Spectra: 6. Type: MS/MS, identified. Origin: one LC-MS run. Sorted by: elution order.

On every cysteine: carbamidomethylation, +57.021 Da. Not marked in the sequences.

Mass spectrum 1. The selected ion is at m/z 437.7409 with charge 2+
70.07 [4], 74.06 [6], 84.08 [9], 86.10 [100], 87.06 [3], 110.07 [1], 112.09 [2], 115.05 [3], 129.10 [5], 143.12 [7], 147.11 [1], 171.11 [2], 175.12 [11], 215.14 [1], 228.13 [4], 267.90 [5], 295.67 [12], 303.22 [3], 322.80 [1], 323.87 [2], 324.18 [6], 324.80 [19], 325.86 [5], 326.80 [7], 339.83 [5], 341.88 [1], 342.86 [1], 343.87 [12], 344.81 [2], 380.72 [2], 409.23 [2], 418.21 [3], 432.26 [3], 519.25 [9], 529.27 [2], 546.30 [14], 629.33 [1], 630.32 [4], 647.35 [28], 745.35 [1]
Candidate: GGLTNERK
Estimated confidence: 99%
Lower-ranked matches: none found
Labelled peaks:
Imm-L/I: 86.10
y5: 647.35
y4: 546.30
Imm-K-NH3: 84.08
int. GL-CO: 143.12
Imm-T: 74.06
y5 2+: 324.18
y1-H2O: 129.10
y5-NH3: 630.32
b3: 228.13
y2: 303.22
a2: 87.06
b2: 115.05
y3: 432.26
int. GL: 171.11
y6 2+: 380.72
y4-NH3: 529.27
y7 2+: 409.23
Imm-R-NH3: 112.09
int. LT: 215.14
y1: 147.11
y5-H2O: 629.33

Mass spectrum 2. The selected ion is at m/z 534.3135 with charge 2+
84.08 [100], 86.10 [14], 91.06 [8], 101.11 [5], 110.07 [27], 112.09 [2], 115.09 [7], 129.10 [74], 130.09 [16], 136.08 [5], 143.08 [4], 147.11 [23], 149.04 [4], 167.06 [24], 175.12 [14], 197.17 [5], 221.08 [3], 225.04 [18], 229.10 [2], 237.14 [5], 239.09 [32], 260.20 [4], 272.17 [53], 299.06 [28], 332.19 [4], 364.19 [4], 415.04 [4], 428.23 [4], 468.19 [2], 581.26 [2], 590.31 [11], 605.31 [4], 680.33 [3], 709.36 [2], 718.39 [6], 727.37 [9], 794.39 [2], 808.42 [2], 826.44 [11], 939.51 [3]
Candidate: KLVHTDNLK
Estimated confidence: 99%
Lower-ranked matches: none found
Source protein: Protein NRT1/ PTR FAMILY 8.1 (NPF8.1, Q9M390)
Taxon: Arabidopsis thaliana
Labelled peaks:
Imm-K-NH3: 84.08
y1-H2O: 129.10
Imm-H: 110.07
y1: 147.11
y1-NH3: 130.09
Imm-L/I: 86.10
y5: 590.31
y7: 826.44
y6: 727.37
a1: 101.11
y2: 260.20
y6 2+: 364.19
y8: 939.51
b7: 808.42
int. HTDN: 468.19
y6-H2O: 709.36

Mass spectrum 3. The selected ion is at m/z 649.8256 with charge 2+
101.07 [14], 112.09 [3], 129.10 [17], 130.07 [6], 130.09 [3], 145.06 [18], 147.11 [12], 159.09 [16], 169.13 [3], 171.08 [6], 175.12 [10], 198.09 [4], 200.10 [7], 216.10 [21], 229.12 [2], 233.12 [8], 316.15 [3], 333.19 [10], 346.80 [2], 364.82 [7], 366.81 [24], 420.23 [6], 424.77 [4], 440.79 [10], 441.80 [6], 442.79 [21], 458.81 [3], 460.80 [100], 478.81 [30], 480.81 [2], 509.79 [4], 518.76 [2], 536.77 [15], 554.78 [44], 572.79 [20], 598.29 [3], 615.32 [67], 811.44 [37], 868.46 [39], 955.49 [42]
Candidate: SGAQSGPVPNATGR
Estimated confidence: 99%
Lower-ranked matches: none found
Source protein: (thale cress) hypothetical protein (AXX17_At1g73560, A0A178WI32)
Taxon: Arabidopsis thaliana
Labelled peaks:
y6: 615.32
y10: 955.49
y9: 868.46
y8: 811.44
b3: 216.10
b2: 145.06
Imm-Q: 101.07
y3: 333.19
y1: 175.12
b3-H2O: 198.09
y6-NH3: 598.29
Imm-R-NH3: 112.09

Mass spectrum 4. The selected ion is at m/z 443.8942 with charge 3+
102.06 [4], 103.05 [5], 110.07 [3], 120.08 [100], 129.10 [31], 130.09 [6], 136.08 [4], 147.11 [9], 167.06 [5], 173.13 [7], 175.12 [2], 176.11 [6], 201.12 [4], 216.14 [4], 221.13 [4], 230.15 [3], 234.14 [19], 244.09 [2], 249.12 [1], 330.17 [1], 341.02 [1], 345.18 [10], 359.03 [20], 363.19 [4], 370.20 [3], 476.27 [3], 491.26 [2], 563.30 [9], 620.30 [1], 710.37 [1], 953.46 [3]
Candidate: FTKNEFSLESK
Estimated confidence: 99%
Lower-ranked matches: none found
Labelled peaks:
Imm-F: 120.08
y1-H2O: 129.10
y2: 234.14
y3-H2O: 345.18
y1: 147.11
y5: 563.30
int. SL-CO: 173.13
y1-NH3: 130.09
y3: 363.19
int. SL: 201.12
Imm-E: 102.06
y2-H2O: 216.14
a2: 221.13
y4: 476.27
y8: 953.46
int. TK: 230.15
int. NE: 244.09
b4: 491.26
b5: 620.30
y6: 710.37
int. SLE: 330.17
b2: 249.12

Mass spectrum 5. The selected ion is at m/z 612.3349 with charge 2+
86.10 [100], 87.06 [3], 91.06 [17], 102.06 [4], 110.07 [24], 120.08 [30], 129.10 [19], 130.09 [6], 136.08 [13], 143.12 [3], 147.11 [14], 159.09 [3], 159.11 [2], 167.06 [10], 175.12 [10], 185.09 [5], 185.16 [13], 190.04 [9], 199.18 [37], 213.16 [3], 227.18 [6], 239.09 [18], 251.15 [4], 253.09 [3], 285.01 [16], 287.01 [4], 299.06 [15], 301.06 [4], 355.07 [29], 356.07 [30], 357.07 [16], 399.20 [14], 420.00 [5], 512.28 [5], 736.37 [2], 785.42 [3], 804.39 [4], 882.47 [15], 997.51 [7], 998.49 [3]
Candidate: LIDPSSVLHDK
Estimated confidence: 99%
Lower-ranked matches: none found
Labelled peaks:
Imm-L/I: 86.10
a2: 199.18
Imm-H: 110.07
y1-H2O: 129.10
y8: 882.47
y3: 399.20
y1: 147.11
int. VL-CO: 185.16
y9: 997.51
b2: 227.18
y1-NH3: 130.09
y4: 512.28
int. PS: 185.09
int. LH: 251.15
int. HD: 253.09
y7: 785.42
int. VL: 213.16

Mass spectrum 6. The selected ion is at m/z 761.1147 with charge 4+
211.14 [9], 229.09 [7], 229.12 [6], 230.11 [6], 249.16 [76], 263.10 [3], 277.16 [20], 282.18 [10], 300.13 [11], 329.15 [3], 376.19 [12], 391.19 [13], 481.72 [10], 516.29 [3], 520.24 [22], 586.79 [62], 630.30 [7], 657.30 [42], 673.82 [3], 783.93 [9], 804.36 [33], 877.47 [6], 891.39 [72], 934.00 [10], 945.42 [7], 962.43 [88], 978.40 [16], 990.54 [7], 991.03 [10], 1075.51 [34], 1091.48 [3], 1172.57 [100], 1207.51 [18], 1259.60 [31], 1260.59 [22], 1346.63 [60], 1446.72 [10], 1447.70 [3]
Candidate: LYTQDDDEKLFDIVSSPLASFHESER
Estimated confidence: 90%
Lower-ranked matches: none found
Labelled peaks:
y10: 1172.57
y8: 962.43
a2: 249.16
y7: 891.39
y10 2+: 586.79
y12: 1346.63
y5: 657.30
y9: 1075.51
y6: 804.36
y11: 1259.60
y4: 520.24
b2: 277.16
y3: 391.19
int. LFD: 376.19
y8 2+: 481.72
int. PLA: 282.18
int. PL: 211.14
y11 2+: 630.30
int. TQ: 230.11
int. DI: 229.12
int. FD: 263.10
y12 2+: 673.82
y5 2+: 329.15
int. PLASF: 516.29

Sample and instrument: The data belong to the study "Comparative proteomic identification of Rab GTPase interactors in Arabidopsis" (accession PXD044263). Sample species: Arabidopsis thaliana. The sample: strain: Col-0; material: roots; treatment: naphthyl acetic acid; dose: 5 µM; time: 3 days after treatment (17 days growth); medium: 0.3x Murashige and Skoog, 1% sucrose, liquid; extract: anti-GFP co-immunoprecipitation of crosslinked microsomes. Protease: trypsin. These spectra were measured on Q Exactive.